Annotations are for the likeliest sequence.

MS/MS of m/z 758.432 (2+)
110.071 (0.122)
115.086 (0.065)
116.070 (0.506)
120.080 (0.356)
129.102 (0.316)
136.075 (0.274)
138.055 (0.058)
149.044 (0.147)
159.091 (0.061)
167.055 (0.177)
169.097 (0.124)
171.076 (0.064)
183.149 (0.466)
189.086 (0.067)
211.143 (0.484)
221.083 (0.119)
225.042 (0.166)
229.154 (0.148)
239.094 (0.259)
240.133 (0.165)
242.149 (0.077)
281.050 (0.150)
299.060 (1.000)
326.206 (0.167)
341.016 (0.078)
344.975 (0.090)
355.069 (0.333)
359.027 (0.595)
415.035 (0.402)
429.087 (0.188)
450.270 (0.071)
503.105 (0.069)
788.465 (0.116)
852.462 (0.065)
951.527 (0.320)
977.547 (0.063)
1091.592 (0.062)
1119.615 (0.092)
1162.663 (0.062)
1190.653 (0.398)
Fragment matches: 116.070 y1 | 211.143 b2-NH3 | 1190.653 b11 | 951.527 b8 | 136.075 imm(Y) | 326.206 y3 | 240.133 PAA internal | 229.154 y2 | 788.465 b7 | 1119.615 b10 | 450.270 PAAPL internal | 1162.663 a11
Matches:
1. VKGVIQYYPAAPLP | 0.90
PTMs: none | Chemical formula: C74H114N16O18 | Bond coverage: 6 of 13 | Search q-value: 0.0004 | Protein's organism: Homo sapiens | Neutral mass: 1514.849 Da | Residues the ladder does not order: V1-Y7, P9-A10

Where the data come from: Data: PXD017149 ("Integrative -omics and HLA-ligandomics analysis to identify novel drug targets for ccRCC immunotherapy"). Sample from Homo sapiens. Sample conditions: material: tumor tissue; clinical group: clear cell renal cell carcinoma; extract: HLA class II peptides (Tü39 and L243 immunoprecipitation). No protease was added before measurement. Peptides were fragmented with HCD and the spectra were recorded on LTQ Orbitrap.